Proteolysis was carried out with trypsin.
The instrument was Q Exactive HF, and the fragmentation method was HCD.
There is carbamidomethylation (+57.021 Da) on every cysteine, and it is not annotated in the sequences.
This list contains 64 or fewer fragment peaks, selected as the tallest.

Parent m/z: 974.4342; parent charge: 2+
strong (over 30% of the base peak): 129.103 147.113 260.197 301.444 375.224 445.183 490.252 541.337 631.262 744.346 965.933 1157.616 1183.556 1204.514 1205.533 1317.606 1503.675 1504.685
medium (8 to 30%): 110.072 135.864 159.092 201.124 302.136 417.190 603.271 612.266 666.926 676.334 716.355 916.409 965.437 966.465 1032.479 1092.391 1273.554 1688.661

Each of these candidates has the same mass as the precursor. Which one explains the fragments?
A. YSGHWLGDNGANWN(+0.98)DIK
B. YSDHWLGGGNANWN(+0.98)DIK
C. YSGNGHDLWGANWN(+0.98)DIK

A, namely YSGHWLGDNGANWN(+0.98)DIK. Matches among the b and y ions: 14 for A, 8 for B and 6 for C.

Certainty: firm, 98%
Matched peaks: 110.072 [immonium H], 129.103 [y1-H2O], 147.113 [y1], 159.092 [immonium W], 260.197 [y2], 375.224 [y3], 417.190 [a4], 445.183 [b4], 490.252 [y4], 603.271 [a5], 631.262 [b5], 676.334 [y5], 716.355 [a6], 744.346 [b6], 916.409 [b8], 965.437 [p-H2O++], 965.933 [p-NH3++], 1032.479 [y9], 1204.514 [y11], 1317.606 [y12], 1503.675 [y13], 1504.685 [y13 iso1], 1688.661 [b15]